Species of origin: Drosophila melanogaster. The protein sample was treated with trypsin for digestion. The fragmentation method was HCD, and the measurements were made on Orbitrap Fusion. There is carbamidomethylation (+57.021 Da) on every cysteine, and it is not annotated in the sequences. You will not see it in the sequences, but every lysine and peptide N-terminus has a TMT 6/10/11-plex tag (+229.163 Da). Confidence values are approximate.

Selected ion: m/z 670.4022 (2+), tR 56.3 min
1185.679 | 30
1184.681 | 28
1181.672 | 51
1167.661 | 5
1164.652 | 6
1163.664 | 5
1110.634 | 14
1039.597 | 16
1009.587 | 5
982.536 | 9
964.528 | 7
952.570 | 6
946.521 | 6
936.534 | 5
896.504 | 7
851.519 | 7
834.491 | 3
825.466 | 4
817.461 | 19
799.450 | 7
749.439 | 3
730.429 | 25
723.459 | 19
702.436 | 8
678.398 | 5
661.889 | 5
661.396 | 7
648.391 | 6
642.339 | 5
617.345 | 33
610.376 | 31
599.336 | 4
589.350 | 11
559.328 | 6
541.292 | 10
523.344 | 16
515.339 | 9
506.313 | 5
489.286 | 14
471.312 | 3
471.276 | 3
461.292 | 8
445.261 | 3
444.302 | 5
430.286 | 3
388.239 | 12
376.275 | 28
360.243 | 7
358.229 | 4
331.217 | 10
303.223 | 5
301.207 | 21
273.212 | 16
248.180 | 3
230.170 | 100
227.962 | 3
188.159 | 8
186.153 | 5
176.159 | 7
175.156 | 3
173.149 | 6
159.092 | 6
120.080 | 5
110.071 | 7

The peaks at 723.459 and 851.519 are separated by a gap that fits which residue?
Observed difference: 128.060. Matching residue: glutamine (Q). Residue mass: 128.059.

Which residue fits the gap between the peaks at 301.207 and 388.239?
Subtraction gives 87.032, which matches the residue mass of serine (S) (87.032).

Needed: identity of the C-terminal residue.
K (lysine).

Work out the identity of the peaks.
y1+ (376.275), y2+ (523.344), y3+ (610.376), y4+ (723.459), y5+ (851.519), y6+ (952.570), y7+ (1039.597), b1+ (301.207), b2+ (388.239), b3+ (489.286), b4+ (617.345), b5+ (730.429), b6+ (817.461), b7+ (964.528), y2-NH3+ (506.313), y5-NH3+ (834.491), b3-H2O+ (471.276), b4-H2O+ (599.336), b6-H2O+ (799.450), b7-H2O+ (946.521), a1+ (273.212), a2+ (360.243), a3+ (461.292), a4+ (589.350), a5+ (702.436), a7+ (936.534), p-H2O++ (661.396), p-NH3++ (661.889), immonium F (120.080), whole tag (230.170)

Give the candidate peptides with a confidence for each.
ASTQLSFK
Certainty: 0.99
Other contenders: none close

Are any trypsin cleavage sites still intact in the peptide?
None were missed.

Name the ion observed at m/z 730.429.
The ion at m/z 730.429 is b5+, corresponding to the first 5 residues (ASTQL), charge 1+.